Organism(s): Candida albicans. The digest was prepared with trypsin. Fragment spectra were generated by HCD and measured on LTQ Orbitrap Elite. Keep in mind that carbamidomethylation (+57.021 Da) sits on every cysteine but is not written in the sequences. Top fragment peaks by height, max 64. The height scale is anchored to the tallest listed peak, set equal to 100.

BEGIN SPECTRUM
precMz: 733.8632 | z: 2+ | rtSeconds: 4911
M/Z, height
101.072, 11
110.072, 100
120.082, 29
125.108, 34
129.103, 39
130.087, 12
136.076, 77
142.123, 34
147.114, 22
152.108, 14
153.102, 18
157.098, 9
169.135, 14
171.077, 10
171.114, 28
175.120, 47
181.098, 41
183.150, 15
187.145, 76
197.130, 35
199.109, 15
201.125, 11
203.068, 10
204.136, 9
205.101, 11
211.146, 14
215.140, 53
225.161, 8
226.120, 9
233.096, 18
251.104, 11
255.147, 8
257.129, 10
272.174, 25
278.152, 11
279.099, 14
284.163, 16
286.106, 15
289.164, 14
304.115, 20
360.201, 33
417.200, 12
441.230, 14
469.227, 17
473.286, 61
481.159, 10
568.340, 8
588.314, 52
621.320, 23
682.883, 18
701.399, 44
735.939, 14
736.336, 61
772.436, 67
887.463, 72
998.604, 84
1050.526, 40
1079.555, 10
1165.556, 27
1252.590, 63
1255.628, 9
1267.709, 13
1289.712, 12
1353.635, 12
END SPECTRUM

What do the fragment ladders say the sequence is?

At charge 2+, a precursor m/z of 733.8632 gives a neutral mass of 1465.712 Da.

y fragments, read from the C-terminus, starting with one water and one proton (19.018):
y1 175.120: +156.102 = R
y2 289.164: +114.044 = N
y3 360.201: +71.037 = A
y4 473.286: +113.085 = L/I
y5 588.314: +115.028 = D
y6 701.399: +113.085 = L/I
y7 772.436: +71.037 = A
y8 887.463: +115.027 = D
y9 1050.526: +163.063 = Y
y10 1165.556: +115.030 = D
y11 1252.590: +87.034 = S
y12 1353.635: +101.045 = T
Delta (MH+ - last y): 113.08 = L/I

With a proton (1.007) as the starting point, the b ladder from the N-terminus reads:
b2 215.140: +214.133 = a gap, perhaps L/I + T
b4 417.200: +202.060 = a gap, perhaps A + M, or D + S

Peptide: LTSDYDALDIANR | calculated mass: 1465.705 Da. The mass differences alone cannot distinguish L from I.

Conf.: confident
Explained peaks: 136.076: Y immonium; 175.120: y1; 187.145: a2; 197.130: b2-18; 203.068: int(SD); 215.140: b2; 251.104: int(DY-28); 279.099: int(DY); 284.163: b3-18; 286.106: int(TSD-18); 289.164: y2; 304.115: int(TSD); 360.201: y3; 417.200: b4; 473.286: y4; 481.159: int(SDYD); 588.314: y5; 701.399: y6; 772.436: y7; 887.463: y8; 1050.526: y9; 1165.556: y10; 1252.590: y11; 1353.635: y12